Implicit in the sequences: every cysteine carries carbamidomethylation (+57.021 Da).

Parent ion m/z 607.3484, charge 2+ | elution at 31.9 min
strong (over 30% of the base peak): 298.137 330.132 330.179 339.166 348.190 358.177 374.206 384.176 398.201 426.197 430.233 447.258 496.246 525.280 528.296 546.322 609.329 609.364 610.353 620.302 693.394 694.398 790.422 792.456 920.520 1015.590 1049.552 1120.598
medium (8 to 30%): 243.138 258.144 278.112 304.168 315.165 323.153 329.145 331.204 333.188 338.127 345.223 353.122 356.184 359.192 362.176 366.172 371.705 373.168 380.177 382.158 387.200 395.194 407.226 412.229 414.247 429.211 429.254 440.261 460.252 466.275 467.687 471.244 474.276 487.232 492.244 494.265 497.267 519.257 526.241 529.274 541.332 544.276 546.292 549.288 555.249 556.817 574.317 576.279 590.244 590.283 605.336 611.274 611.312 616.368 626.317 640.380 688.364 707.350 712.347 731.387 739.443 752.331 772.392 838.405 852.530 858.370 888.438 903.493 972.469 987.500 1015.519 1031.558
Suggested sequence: TPYLVLSGHVK - leaning, 65%
Neutral mass: 1212.682 Da
Assignments: 362.18 [b3] | 440.26 [y4] | 556.82 [y10(2+)] | 574.32 [b5] | 640.38 [y6] | 739.44 [y7] | 852.53 [y8] | 1015.59 [y9]

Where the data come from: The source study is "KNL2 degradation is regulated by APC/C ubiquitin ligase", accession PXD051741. The sample derives from Arabidopsis thaliana. Sample details: extract: IgG bead affinity purification, in-gel tryptic digest. The digesting enzyme was trypsin. The peptides were measured on maXis.